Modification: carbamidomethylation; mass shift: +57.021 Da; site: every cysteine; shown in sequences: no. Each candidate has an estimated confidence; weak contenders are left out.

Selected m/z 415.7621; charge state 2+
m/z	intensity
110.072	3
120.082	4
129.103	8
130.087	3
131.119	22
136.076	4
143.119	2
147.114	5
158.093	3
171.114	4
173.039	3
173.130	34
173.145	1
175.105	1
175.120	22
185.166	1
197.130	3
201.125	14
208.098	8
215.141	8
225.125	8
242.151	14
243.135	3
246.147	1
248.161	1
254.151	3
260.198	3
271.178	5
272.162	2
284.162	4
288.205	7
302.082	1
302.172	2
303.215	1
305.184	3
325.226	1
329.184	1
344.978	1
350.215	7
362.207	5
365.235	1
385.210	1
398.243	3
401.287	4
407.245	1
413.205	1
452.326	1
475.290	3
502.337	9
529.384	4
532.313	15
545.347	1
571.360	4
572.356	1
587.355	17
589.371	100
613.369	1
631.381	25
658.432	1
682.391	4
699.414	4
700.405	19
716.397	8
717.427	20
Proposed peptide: LQSTLLR, 99%
Calculated monoisotopic mass: 829.5022 Da
Precursor error: +9.0 ppm
Intensity explained: 52%
Measured neutral mass: 829.510 Da
Order not shown by the fragments: none
Labelled peaks: 158.09 is y1-17, 175.12 is y1, 197.13 is int. TL-18, 215.14 is int. TL, 225.13 is b2-17, 242.15 is b2, 271.18 is y2-17, 284.16 is int. STL-18, 288.21 is y2, 302.17 is int. STL, 329.18 is b3, 350.22 is y6-18(2+), 401.29 is y3, 407.25 is p-17(2+), 413.21 is b4-17, 502.34 is y4, 571.36 is y5-18, 589.37 is y5, 699.41 is y6-18, 700.41 is y6-17, 717.43 is y6

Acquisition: The sample analysed here came from Homo sapiens. The peptides result from digestion with trypsin. The technique used to fragment the peptides was HCD.